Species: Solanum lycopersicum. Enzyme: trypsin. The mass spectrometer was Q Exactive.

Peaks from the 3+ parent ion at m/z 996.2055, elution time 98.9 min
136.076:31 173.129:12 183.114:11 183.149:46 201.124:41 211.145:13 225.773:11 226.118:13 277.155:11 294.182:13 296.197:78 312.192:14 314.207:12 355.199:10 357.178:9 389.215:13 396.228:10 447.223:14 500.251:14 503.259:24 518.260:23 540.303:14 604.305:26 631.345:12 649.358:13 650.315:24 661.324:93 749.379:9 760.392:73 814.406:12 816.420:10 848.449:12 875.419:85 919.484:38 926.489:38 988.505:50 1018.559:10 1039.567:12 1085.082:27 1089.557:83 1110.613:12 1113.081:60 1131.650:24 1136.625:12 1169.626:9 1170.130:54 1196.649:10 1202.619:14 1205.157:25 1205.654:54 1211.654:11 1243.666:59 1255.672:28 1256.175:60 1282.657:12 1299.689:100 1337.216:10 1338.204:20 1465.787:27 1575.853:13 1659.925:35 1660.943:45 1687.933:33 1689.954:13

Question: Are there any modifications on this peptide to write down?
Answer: Yes, this peptide has carbamidomethylation on C15.

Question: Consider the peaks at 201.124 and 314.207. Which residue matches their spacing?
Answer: Observed 113.083, residue mass 113.084, matched to leucine or isoleucine (L/I).

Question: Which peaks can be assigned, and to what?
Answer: 136.076: immonium Y, 173.129: a2, 183.114: b2-H2O, 183.149: LP-CO internal, 201.124: b2, 211.145: LP internal, 277.155: LY internal, 294.182: PIT-H2O internal, 296.197: b3-H2O, 312.192: PIT internal, 314.207: b3, 389.215: y3, 503.259: y4, 540.303: PITID internal, 604.305: y5, 631.345: b6-H2O, 649.358: b6, 661.324: y6, 760.392: y7, 875.419: y8, 919.484: y17-H2O^2+, 988.505: y9, 1089.557: y10, 1113.081: y21^2+, 1131.650: b11, 1169.626: y22^2+, 1196.649: y23-NH3^2+, 1202.619: y11, 1205.157: y23^2+, 1205.654: y23^2+ M+1, 1211.654: b12-NH3, 1255.672: y24^2+, 1256.175: y24^2+ M+1, 1282.657: y12-NH3, 1299.689: y12, 1337.216: y25^2+, 1659.925: a16, 1660.943: a16 M+1, 1687.933: b16

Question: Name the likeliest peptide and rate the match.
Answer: LSLYTALGGVRPSVC[+57.0215]LPITIDVGTNNQK - 0.99

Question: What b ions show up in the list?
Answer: b2, b3, b6, b11 and b16.

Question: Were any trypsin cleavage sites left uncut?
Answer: None were missed.

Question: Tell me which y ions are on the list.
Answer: y3, y4, y5, y6, y7, y8, y9, y10, y11, y12, y21, y22, y23, y24 and y25.

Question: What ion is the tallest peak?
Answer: Peak at m/z 1299.689, assigned y12: the last 12 residues (PITIDVGTNNQK), charge 1+.